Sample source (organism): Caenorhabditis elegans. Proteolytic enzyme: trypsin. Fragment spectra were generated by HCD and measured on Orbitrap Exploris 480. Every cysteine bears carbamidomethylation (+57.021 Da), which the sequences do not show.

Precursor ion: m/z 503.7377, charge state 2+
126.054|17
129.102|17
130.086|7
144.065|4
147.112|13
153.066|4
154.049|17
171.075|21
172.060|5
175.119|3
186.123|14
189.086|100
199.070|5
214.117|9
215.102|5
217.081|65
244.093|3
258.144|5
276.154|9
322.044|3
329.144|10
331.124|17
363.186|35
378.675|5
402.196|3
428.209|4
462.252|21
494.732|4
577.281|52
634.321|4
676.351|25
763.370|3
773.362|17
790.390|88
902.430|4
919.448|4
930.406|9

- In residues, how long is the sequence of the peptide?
  It has 9 residues.

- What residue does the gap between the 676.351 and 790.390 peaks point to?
  Observed 114.039, residue mass 114.043, matched to asparagine (N).

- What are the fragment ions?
  y1 (147.112), y2 (276.154), y3 (363.186), y4 (462.252), y5 (577.281), y6 (676.351), y7 (790.390), b2 (217.081), b3 (331.124), y1-H2O (129.102), y1-NH3 (130.086), y2-H2O (258.144), y7-NH3 (773.362), b2-H2O (199.070), a2 (189.086), prec-H2O++ (494.732), internal-NV-CO (186.123), internal-NV (214.117), internal-VD (215.102), internal-EN (244.093), internal-NVD (329.144), internal-NVDV (428.209)

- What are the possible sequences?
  {"SENVDVSEK": 0.99}

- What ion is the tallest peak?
  m/z 189.086 is assigned as a2, that is, the first 2 residues (SE), charge 1+, minus CO.

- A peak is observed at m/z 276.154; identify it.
  Peak at m/z 276.154, assigned y2: the last 2 residues (EK), charge 1+.